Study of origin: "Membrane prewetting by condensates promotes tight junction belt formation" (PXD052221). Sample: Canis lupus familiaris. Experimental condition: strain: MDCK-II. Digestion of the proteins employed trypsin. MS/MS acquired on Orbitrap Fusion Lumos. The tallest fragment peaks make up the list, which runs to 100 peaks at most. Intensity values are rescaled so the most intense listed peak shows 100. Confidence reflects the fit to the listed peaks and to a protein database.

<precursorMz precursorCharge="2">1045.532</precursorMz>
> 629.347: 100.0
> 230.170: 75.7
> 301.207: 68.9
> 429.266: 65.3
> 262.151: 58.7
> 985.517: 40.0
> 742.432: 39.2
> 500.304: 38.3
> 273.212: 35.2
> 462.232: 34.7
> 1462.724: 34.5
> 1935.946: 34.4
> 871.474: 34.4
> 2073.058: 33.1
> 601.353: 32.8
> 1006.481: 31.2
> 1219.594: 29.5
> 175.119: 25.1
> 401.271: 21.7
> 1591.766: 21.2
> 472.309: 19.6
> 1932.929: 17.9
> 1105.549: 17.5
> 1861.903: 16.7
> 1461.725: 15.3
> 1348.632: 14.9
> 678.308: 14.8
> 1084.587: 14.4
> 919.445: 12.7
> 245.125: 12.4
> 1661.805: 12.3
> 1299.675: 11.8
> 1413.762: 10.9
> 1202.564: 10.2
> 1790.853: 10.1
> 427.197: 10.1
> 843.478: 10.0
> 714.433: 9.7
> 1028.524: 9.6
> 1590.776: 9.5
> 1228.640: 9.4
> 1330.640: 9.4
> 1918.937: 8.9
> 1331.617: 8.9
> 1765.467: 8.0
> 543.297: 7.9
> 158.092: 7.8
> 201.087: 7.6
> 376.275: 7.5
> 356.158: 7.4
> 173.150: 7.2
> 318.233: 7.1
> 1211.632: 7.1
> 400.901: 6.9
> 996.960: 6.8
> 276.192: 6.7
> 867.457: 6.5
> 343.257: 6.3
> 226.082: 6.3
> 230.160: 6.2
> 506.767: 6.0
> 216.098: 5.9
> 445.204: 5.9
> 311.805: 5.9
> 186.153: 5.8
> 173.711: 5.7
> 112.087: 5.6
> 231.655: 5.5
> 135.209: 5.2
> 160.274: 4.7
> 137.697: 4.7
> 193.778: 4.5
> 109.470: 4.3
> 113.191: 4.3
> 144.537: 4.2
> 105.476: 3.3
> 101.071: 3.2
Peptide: (tmt)-AQAELENVSGALSEAESR, high, 99%
Formula: C83[13C]4H145N24[15N]O34 | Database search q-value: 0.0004 | Species: Canis lupus | Observed mass: 2089.049 Da | Order taken from the database: S13-E14, A15-E16
Peaks accounted for: {"y1+": 175.119, "y2+": 262.151, "y4+": 462.232, "y6+": 678.308, "y9+": 919.445, "y10+": 1006.481, "y11+": 1105.549, "y12+": 1219.594, "y13+": 1348.632, "y14+": 1461.725, "y15+": 1590.776, "y16+": 1661.805, "b1+": 301.207, "b2+": 429.266, "b3+": 500.304, "b4+": 629.347, "b5+": 742.432, "b6+": 871.474, "b7+": 985.517, "b8+": 1084.587, "b10+": 1228.640, "b11+": 1299.675, "y1-NH3+": 158.092, "y2-NH3+": 245.125, "y4-NH3+": 445.204, "y12-NH3+": 1202.564, "y13-NH3+": 1331.617, "a1+": 273.212, "a2+": 401.271, "a3+": 472.309, "a4+": 601.353, "a5+": 714.433, "a6+": 843.478, "internal-AE": 201.087, "internal-SGA": 216.098, "imm(Q)": 101.071, "imm(R-NH3)": 112.087, "cleaved tag": 230.170}